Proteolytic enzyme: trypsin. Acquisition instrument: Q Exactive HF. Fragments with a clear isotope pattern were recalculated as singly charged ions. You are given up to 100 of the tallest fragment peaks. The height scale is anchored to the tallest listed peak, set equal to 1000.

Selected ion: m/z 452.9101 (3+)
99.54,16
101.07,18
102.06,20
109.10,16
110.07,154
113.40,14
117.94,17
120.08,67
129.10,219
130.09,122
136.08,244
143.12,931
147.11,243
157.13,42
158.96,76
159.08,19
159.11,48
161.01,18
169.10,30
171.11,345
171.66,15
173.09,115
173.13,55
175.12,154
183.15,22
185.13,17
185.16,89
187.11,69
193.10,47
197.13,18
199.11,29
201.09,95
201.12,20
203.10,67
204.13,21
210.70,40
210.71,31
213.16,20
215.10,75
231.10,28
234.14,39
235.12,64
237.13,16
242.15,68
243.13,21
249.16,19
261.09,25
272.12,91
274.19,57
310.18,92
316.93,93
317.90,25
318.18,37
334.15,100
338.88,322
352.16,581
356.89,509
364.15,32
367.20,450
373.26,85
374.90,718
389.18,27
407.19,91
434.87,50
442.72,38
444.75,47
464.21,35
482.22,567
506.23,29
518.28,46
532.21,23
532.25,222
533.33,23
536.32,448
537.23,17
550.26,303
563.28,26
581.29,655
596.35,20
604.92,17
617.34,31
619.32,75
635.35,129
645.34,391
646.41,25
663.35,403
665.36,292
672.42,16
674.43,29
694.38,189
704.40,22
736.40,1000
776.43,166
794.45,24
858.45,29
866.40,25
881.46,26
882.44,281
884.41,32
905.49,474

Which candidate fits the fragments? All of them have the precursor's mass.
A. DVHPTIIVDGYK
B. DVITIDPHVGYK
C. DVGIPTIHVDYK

DVHPTIIVDGYK (A).

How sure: 99%
Annotation:
  581.29 y5
  352.16 b3
  482.22 y4
  367.20 y3
  663.35 b6
  645.34 b6-H2O
  550.26 b5
  136.08 Imm-Y
  147.11 y1
  532.25 b5-H2O
  129.10 y1-H2O
  694.38 y6
  776.43 b7
  110.07 Imm-H
  635.35 a6
  130.09 y1-NH3
  334.15 b3-H2O
  310.18 y2
  272.12 VDG internal
  215.10 b2
  187.11 a2
  464.21 y4-H2O
  563.28 y5-H2O